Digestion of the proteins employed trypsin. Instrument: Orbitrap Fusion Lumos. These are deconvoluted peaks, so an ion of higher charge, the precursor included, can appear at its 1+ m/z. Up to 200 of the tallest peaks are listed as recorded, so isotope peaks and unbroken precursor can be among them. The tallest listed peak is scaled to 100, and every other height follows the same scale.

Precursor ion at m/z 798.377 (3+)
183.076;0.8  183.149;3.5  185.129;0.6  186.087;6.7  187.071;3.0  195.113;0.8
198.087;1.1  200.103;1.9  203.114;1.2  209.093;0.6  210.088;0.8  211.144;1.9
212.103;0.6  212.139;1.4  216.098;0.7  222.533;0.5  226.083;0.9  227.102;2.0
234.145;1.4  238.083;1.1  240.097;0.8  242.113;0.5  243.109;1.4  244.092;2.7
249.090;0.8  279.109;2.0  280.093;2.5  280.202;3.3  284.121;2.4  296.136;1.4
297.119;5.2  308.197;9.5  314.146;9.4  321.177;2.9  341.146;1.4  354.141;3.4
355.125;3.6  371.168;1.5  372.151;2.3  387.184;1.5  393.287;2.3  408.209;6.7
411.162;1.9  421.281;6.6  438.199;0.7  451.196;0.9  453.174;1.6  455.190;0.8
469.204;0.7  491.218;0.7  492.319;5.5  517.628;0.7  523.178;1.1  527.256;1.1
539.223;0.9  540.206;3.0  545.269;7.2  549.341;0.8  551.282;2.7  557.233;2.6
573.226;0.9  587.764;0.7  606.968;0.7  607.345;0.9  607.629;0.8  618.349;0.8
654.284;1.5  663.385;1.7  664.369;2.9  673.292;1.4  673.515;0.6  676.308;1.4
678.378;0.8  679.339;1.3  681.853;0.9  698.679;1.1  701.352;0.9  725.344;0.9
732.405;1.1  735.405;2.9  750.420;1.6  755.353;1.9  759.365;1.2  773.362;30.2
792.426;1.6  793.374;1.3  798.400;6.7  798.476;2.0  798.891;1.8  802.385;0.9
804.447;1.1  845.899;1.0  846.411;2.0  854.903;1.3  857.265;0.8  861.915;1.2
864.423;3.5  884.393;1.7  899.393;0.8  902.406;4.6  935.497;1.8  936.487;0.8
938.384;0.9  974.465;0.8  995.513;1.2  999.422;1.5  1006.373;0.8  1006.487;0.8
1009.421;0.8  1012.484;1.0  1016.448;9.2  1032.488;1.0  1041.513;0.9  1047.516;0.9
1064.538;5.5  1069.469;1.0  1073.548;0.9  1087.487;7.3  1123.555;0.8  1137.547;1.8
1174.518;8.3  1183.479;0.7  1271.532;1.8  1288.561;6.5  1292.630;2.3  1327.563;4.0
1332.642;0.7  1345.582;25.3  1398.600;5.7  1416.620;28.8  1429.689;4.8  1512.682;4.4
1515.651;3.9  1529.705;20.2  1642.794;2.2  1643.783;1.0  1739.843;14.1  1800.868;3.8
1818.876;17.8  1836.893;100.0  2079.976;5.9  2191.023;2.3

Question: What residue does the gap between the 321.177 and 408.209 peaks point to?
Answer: Spacing 87.032 -> serine (S), residue mass 87.032.

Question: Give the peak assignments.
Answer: 183.15 [internal-PI-CO], 185.13 [internal-LA], 186.09 [b2], 187.07 [internal-GE], 195.11 [internal-PP], 200.10 [internal-AQ], 209.09 [internal-EP-H2O], 211.14 [internal-PI], 216.10 [internal-NE-CO], 226.08 [internal-NE-H2O], 227.10 [internal-EP], 234.15 [y2], 243.11 [internal-QGG], 244.09 [internal-NE], 296.14 [b3-H2O], 297.12 [b3-NH3], 308.20 [internal-PPI], 314.15 [b3], 321.18 [y3], 341.15 [internal-NEP], 354.14 [b4-NH3], 371.17 [b4], 372.15 [internal-QGGE], 387.18 [y7^2], 408.21 [y4], 411.16 [b5-NH3], 421.28 [internal-PPIL], 492.32 [internal-PPILA], 527.26 [y5-H2O], 539.22 [b6-H2O], 540.21 [b6-NH3], 545.27 [y5], 549.34 [internal-PPILAG], 557.23 [b6], 587.76 [y11^2], 654.28 [b7], 673.29 [y13^2], 676.31 [y6], 755.35 [y7-H2O], 773.36 [y7], 846.41 [b9-H2O], 861.92 [y17-NH3^2], 864.42 [b9], 884.39 [y8-H2O], 902.41 [y8], 974.47 [y19-H2O^2], 999.42 [y9-NH3], 1016.45 [y9], 1069.47 [y10-H2O], 1087.49 [y10], 1174.52 [y11], 1271.53 [y12-NH3], 1288.56 [y12], 1327.56 [y13-H2O], 1345.58 [y13], 1398.60 [y14-H2O], 1416.62 [y14], 1512.68 [y15-NH3], 1529.71 [y15], 1642.79 [y16], 1643.78 [y16 13C], 1739.84 [y17], 1818.88 [y18-H2O], 1836.89 [y18], 2079.98 [y21], 2191.02 [y22-NH3]

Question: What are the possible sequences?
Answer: NAQGGEPPILAGNSANEPMHSSSK (very strong)

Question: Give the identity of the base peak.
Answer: Identity of m/z 1836.893: y18 - the last 18 residues (PPILAGNSANEPMHSSSK), charge 1+.